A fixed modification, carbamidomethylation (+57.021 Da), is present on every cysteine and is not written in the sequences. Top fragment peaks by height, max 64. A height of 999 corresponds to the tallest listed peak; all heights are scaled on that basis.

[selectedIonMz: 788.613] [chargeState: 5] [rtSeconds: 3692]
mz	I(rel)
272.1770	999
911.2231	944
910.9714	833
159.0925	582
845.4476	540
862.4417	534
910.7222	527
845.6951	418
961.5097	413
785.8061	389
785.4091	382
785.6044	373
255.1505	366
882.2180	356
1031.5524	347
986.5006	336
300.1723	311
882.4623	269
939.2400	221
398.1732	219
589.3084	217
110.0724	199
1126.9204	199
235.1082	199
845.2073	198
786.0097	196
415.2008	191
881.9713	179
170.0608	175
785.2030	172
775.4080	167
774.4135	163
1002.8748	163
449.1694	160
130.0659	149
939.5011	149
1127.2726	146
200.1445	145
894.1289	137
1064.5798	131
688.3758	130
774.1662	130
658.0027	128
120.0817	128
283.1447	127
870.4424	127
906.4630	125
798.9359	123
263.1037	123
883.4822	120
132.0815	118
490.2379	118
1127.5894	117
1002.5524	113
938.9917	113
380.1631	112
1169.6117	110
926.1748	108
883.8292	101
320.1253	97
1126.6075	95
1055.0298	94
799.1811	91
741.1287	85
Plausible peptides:
#1 WLDFGEVSTQEALKLIHPTENITFHAVSSVVNNSR (90%)
PTMs: none
Molecular formula: C176H272N48O55
Backbone bonds with an ion: 15 of 34
Measured neutral mass: 3938.029 Da
Order not shown by the fragments: W1-L2, G5-E6, S8-Q10, E11-I16, P18-F24, H25-A26, N32-R35
Peak annotations: 110.07 is immonium H, 120.08 is immonium F, 159.09 is immonium W, 272.18 is a2, 300.17 is b2, 320.13 is internal-DFG, 415.20 is b3, 449.17 is internal-DFGE, 490.24 is y4, 589.31 is y5, 658.00 is y18³⁺, 688.38 is y6, 775.41 is y7, 785.20 is parent-NH3⁵⁺, 785.41 is parent-NH3⁵⁺ 13C, 785.60 is parent-NH3⁵⁺ 13C2, 785.81 is parent-NH3⁵⁺ 13C3, 862.44 is y8, 926.17 is y25³⁺, 961.51 is y9, 986.50 is y18²⁺, 1031.55 is y28³⁺, 1055.03 is y19²⁺, 1064.58 is y29³⁺, 1126.61 is y31³⁺, 1169.61 is y11

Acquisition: Source species: Homo sapiens. Proteolysis: trypsin. The technique used to fragment the peptides was HCD.